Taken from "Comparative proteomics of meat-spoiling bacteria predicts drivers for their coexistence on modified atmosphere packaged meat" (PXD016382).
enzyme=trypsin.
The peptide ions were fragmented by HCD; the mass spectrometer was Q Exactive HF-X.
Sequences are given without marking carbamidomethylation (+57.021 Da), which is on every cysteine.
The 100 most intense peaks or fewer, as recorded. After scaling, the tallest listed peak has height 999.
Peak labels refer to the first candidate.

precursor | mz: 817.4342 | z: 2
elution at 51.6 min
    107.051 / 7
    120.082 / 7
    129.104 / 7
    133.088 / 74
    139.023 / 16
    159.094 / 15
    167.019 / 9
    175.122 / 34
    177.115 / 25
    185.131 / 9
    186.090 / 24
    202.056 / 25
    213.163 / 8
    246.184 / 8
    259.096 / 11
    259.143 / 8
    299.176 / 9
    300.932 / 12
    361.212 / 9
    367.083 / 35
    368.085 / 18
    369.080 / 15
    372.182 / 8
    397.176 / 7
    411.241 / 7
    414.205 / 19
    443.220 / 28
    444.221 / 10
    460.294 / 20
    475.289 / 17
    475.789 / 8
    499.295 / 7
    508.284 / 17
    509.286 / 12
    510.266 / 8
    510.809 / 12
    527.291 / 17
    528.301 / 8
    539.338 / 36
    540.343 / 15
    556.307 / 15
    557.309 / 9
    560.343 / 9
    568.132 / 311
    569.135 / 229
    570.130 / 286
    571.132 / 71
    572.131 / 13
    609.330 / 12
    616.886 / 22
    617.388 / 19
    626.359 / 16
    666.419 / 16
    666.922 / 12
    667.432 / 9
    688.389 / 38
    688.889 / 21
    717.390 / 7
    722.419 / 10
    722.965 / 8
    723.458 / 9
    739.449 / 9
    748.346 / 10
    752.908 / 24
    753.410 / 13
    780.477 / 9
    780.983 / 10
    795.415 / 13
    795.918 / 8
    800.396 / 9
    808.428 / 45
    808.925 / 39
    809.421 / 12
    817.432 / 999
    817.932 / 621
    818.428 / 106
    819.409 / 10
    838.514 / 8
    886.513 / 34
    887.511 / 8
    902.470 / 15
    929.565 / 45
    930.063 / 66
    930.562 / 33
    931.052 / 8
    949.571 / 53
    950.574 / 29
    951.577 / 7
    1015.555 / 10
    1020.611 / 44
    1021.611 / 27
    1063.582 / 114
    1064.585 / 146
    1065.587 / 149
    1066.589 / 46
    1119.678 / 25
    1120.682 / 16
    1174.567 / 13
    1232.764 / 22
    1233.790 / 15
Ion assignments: 175.122 y1, 460.294 y4, 886.513 y8, 688.389 y11^2, 752.908 y12^2, 259.096 b2, 748.346 b5, 1174.567 b9, 259.143 y2-17, 414.205 b6-18^2, 808.428 p-18^2, 817.432 p^2, 120.082 Imm-F, 159.094 Imm-W, 688.889 y11^2 isotope, 753.410 y12^2 isotope, 808.925 p-18^2 isotope, 809.421 p-18^2 2nd isotope, 817.932 p^2 isotope, 818.428 p^2 2nd isotope, 887.511 y8 isotope
Matches: {"EEWFRPTVEALTR": "90%"}
Mass error: +17.0 ppm
Intensity explained: 45%
Backbone bonds with an ion: 5 of 12
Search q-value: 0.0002
Protein's organism: Brochothrix thermosphacta
Observed mass: 1632.854 Da